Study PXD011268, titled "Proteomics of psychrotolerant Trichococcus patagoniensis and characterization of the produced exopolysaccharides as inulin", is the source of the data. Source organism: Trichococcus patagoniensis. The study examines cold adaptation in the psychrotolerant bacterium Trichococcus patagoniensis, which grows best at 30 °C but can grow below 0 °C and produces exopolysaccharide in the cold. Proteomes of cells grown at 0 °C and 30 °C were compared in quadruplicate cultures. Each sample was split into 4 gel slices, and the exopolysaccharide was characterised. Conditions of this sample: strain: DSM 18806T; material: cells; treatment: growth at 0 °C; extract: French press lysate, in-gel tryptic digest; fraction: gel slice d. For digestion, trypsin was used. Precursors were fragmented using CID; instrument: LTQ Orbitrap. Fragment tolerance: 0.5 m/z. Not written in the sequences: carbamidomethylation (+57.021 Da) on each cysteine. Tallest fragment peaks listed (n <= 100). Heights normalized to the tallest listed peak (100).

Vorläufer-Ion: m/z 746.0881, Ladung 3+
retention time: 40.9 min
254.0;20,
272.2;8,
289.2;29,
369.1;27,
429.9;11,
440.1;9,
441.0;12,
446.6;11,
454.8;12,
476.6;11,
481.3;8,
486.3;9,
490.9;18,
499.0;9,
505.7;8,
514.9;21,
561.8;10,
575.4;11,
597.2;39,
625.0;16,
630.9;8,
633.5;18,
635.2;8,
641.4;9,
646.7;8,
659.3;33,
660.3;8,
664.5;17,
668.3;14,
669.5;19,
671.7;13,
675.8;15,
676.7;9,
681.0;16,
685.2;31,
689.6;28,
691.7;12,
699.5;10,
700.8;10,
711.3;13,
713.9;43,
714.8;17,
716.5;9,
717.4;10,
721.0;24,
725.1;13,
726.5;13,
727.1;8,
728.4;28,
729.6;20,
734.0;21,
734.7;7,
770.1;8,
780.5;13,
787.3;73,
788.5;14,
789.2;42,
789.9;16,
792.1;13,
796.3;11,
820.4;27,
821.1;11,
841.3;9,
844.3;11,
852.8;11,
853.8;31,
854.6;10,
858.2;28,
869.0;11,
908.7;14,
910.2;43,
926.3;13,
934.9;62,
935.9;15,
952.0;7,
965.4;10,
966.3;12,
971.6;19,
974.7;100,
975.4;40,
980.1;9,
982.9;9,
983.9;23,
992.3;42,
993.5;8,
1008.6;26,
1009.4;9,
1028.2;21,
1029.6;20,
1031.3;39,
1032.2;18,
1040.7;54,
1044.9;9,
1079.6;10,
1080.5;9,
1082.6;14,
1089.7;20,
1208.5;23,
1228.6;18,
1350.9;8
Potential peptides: {"RPDLDAKLVAEGIAKQLENR": "confident"}
Molecular formula: C96H166N30O31 | Error: +4.0 ppm | Explained intensity: 50% | From protein: Small ribosomal subunit protein uS3 (rpsC, A0A2T5IP89) | Protein positions: 107-126 | Precursor neutral mass: 2235.242 Da | Order taken from the database: L4-D5
Peak labels: b18^2+ = 974.7 | y6 = 787.3 | y17^2+ = 934.9 | y19^2+ = 1040.7 | b17^2+ = 910.2 | y18^2+ = 992.3 | b15^2+ = 789.2 | b5 = 597.2 | b19^2+ = 1031.3 | y5 = 659.3 | b16^2+ = 853.8 | y2 = 289.2 | y7 = 858.2 | y15^2+ = 820.4 | b3 = 369.1 | b9 = 1008.6 | y13^2+ = 721.0 | b11 = 1208.5 | y9^2+ = 514.9 | b2 = 254.0 | y8 = 971.6 | b12^2+ = 633.5 | y11 = 1228.6 | y12^2+ = 664.5 | b6 = 668.3 | y6 isotope = 788.5 | y7^2+ = 429.9 | b7 = 796.3 | b10 = 1079.6 | y8^2+ = 486.3 | y5 isotope = 660.3 | y2-17 = 272.2